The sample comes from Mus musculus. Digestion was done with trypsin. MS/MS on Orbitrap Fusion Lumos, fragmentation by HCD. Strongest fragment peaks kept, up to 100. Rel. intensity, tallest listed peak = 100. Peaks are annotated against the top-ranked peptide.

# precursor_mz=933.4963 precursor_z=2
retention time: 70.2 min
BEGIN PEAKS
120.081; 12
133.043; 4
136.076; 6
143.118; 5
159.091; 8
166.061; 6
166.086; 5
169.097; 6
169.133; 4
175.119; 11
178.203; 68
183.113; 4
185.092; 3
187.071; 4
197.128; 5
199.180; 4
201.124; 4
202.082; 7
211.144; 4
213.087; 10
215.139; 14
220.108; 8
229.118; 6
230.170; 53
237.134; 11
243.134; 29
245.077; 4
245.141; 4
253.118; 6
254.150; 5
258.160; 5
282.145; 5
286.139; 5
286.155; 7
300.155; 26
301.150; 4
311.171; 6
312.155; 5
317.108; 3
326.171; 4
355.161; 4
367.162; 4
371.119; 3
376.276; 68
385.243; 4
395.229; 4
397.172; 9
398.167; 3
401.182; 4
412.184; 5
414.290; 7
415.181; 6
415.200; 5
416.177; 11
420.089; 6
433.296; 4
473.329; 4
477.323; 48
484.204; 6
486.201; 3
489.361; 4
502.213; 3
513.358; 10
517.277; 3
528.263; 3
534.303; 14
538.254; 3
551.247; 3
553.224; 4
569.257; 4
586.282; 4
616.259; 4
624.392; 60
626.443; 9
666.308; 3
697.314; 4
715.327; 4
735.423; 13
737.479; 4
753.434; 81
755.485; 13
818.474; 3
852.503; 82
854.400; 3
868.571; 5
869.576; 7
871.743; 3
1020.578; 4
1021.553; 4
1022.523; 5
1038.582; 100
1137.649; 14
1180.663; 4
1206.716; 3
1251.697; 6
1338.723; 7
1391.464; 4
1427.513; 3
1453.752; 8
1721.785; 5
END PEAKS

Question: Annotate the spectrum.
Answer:
ion	m/z
y1+ +K(tmt)	376.28
y2+ +T	477.32
y3+ +F	624.39
y4+ +E	753.43
y5+ +V	852.50
y6+ +W	1038.58
y7+ +V	1137.65
y8+ +N	1251.70
y9+ +S	1338.72
y10+ +D	1453.75
b2+ +IE	243.13
b3+ +G	300.16
b5+ +LD	528.26
y4-H2O+	735.42
y6-H2O+	1020.58
y6-NH3+	1021.55
b3-H2O+	282.15
b4-H2O+	395.23
a2+	215.14
internal EG	187.07
internal LD-CO	201.12
internal SN	202.08
internal LD	229.12
internal VW-CO	258.16
internal GLD	286.14
internal VW	286.16
internal SNV	301.15
internal DSN	317.11
internal EGLD	415.18
internal WVE	415.20
internal DSNV	416.18
immonium F	120.08
immonium W	159.09
intact tag	230.17

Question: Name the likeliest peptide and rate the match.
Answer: IEGLDSNVWVEFTK(tmt) [secure]

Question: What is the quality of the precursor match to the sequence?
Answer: A theoretical m/z of 933.4960 puts the error at +0.4 ppm.

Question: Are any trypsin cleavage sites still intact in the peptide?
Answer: It has none.

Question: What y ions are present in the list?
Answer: y1, y2, y3, y4, y5, y6, y7, y8, y9 and y10.